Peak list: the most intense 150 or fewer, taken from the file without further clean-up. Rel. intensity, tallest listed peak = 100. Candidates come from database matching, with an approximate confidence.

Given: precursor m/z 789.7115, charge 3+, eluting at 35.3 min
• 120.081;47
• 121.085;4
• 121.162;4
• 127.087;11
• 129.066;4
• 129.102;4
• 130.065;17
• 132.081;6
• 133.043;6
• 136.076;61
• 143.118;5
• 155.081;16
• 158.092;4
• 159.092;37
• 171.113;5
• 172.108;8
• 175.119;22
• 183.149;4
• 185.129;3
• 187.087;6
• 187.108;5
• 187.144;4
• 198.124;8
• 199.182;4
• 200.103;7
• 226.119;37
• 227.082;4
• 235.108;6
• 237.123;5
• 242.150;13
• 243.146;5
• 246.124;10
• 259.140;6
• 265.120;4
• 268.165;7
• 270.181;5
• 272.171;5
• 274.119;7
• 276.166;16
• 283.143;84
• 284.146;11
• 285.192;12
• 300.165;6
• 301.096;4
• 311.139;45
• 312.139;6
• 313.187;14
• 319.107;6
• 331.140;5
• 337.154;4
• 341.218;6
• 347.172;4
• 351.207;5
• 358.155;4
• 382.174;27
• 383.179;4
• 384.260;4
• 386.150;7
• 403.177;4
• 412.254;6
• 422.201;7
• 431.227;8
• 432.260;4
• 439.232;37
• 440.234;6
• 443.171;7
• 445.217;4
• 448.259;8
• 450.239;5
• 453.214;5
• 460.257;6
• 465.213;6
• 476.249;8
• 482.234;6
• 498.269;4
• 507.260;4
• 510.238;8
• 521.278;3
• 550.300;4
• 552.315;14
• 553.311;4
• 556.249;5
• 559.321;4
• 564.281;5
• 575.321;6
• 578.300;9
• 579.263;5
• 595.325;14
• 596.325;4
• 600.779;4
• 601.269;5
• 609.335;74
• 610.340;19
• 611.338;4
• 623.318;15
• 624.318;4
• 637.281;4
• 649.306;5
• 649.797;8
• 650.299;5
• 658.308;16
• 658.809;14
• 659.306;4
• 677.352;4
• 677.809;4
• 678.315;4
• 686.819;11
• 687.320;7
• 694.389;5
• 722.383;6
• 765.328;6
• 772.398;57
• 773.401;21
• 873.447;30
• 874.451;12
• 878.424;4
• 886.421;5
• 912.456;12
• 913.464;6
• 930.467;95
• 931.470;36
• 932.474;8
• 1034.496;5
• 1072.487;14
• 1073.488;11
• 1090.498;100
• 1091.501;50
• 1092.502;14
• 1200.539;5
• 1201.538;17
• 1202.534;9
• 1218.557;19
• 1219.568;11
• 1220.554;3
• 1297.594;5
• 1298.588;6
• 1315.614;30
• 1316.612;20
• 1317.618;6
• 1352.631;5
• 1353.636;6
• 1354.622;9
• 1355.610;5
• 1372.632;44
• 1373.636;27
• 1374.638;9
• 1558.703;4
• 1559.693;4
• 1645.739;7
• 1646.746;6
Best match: FYAAGLVSWGPQC(+57.02)GTYGLYTR
How sure: 99%
Elemental formula: C110H155N27O30S | Theoretical neutral mass: 2366.1154 Da | Error: -1.1 ppm | Source protein: Complement C1s subcomponent (C1S, P09871) | Position in protein: 647-667 | Protein's organism: Homo sapiens
Fragment assignments:
ion	m/z
imm F	120.081
imm F isotope	121.085
int GP-CO	127.087
int AG	129.066
imm C(cam)	133.043
imm Y	136.076
int GL-CO	143.118
int GP	155.081
y1-NH3	158.092
imm W	159.092
int GL	171.113
y1	175.119
int VS	187.108
int PQ-CO	198.124
int AAG	200.103
int PQ	226.119
int YA	235.108
int TY-CO	237.123
int AGL	242.150
int SW-CO	246.124
y2-NH3	259.140
int TY	265.120
int GLV	270.181
int SW	274.119
y2	276.166
a2	283.143
a2 isotope	284.146
int C(+57.02)GT-H2O	301.096
b2	311.139
b2 isotope	312.139
int AAGL	313.187
int C(+57.02)GT	319.107
int SWG	331.140
int AGLV	341.218
b3	382.174
b3 isotope	383.179
int PQC(+57.02)	386.150
y3-NH3	422.201
y3	439.232
y3 isotope	440.234
int GPQC(+57.02)	443.171
b4	453.214
b5	510.238
y4	552.315
a6	595.325
a6 isotope	596.325
y10-H2O++	600.779
y10-NH3++	601.269
y5	609.335
y5 isotope	610.340
y5 2nd isotope	611.338
b6	623.318
b6 isotope	624.318
y11-H2O++	649.306
y11-NH3++	649.797
y11-NH3++ isotope	650.299
y11++	658.308
y11++ isotope	658.809
y11++ 2nd isotope	659.306
y12-H2O++	677.809
y12-H2O++ isotope	678.315
y12++	686.819
y12++ isotope	687.320
a7	694.389
b7	722.383
y6	772.398
y6 isotope	773.401
y7	873.447
y7 isotope	874.451
y8-H2O	912.456
y8-H2O isotope	913.464
y8	930.467
y8 isotope	931.470
y8 2nd isotope	932.474
y9-H2O	1072.487
y9-H2O isotope	1073.488
y9	1090.498
y9 isotope	1091.501
y9 2nd isotope	1092.502
y10-H2O	1200.539
y10-NH3	1201.538
y10-NH3 isotope	1202.534
y10	1218.557
y10 isotope	1219.568
y11-H2O	1297.594
y11-NH3	1298.588
y11	1315.614
y11 isotope	1316.612
y11 2nd isotope	1317.618
y12-H2O	1354.622
y12	1372.632
y12 isotope	1373.636
y12 2nd isotope	1374.638
y13	1558.703
y14	1645.739
y14 isotope	1646.746

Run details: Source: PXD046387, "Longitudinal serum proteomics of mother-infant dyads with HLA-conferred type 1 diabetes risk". In terms of species, the sample is from Homo sapiens. The sample: material: serum; clinical group: HLA-conferred type 1 diabetes risk. Digestion: trypsin. The measurements used Q Exactive HF as the mass spectrometer and HCD for fragmentation.